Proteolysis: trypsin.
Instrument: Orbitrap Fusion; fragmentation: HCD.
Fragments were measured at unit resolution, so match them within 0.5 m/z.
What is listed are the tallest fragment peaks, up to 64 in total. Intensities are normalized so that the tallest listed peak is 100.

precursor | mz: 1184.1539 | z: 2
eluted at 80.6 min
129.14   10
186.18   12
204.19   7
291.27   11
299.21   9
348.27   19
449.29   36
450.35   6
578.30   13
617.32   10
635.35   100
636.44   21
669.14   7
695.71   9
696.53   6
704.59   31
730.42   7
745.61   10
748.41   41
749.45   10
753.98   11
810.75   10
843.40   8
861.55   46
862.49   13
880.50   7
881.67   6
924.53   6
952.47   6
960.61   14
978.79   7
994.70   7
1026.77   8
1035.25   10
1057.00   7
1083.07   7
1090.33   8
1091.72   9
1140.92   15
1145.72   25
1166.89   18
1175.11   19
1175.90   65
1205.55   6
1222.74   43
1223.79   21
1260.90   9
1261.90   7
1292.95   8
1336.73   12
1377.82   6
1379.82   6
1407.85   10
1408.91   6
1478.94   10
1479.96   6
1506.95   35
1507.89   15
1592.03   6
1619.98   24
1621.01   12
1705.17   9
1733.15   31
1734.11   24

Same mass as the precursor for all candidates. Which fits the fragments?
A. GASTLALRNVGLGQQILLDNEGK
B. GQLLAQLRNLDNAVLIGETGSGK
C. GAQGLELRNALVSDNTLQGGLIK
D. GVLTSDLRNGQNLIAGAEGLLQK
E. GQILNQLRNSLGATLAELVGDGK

The answer is B, GQLLAQLRNLDNAVLIGETGSGK.

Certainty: near certain
Fragment ions: y1-H2O at 129.14; b2 at 186.18; y2 at 204.19; y3 at 291.27; b3 at 299.21; y4 at 348.27; y5 at 449.29; y5 M+1 at 450.35; y6 at 578.30; y7-H2O at 617.32; y7 at 635.35; y7 M+1 at 636.44; b12++ at 669.14; b13++ at 704.59; y8-H2O at 730.42; y8 at 748.41; y8 M+1 at 749.45; b14++ at 753.98; b15++ at 810.75; y9-H2O at 843.40; y9 at 861.55; y9 M+1 at 862.49; b8 at 880.50; y10 at 960.61; y19++ at 978.79; b9 at 994.70; y20++ at 1035.25; y21++ at 1091.72; y12 at 1145.72; precursor-H2O++ at 1175.11; b11 at 1222.74; b11 M+1 at 1223.79; y13 at 1260.90; y13 M+1 at 1261.90; b12 at 1336.73; a13 at 1379.82; b13 at 1407.85; b13 M+1 at 1408.91; a14 at 1478.94; b14 at 1506.95; b14 M+1 at 1507.89; a15 at 1592.03; b15 at 1619.98; b15 M+1 at 1621.01; b16 at 1733.15; b16 M+1 at 1734.11